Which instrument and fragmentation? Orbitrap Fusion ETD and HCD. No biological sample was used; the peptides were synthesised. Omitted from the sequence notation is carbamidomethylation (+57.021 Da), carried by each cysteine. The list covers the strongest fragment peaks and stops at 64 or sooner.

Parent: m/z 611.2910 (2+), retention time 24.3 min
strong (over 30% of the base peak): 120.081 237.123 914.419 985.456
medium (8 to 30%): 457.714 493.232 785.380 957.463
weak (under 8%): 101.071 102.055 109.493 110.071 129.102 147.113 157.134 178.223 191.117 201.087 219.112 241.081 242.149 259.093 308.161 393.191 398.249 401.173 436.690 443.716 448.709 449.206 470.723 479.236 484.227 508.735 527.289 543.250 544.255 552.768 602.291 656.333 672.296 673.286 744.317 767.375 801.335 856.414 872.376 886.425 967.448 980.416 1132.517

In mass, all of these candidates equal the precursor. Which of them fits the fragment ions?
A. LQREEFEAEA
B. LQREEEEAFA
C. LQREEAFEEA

B, that is, LQREEEEAFA.

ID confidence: 99%
Annotated peaks:
- 237.123: y2
- 308.161: y3
- 980.416: y8
- 242.149: b2
- 398.249: b3
- 527.289: b4
- 656.333: b5
- 785.380: b6
- 393.191: b6++
- 914.419: b7
- 457.714: b7++
- 985.456: b8
- 493.232: b8++
- 1132.517: b9
- 219.112: y2-H2O
- 767.375: b6-H2O
- 448.709: b7-H2O++
- 449.206: b7-NH3++
- 967.448: b8-H2O
- 484.227: b8-H2O++
- 886.425: a7
- 957.463: a8
- 602.291: p-H2O++
- 201.087: int(EA)
- 241.081: int(EE-H2O)
- 259.093: int(EE)
- 543.250: int(QREE)
- 101.071: immonium Q
- 102.055: immonium E
- 120.081: immonium F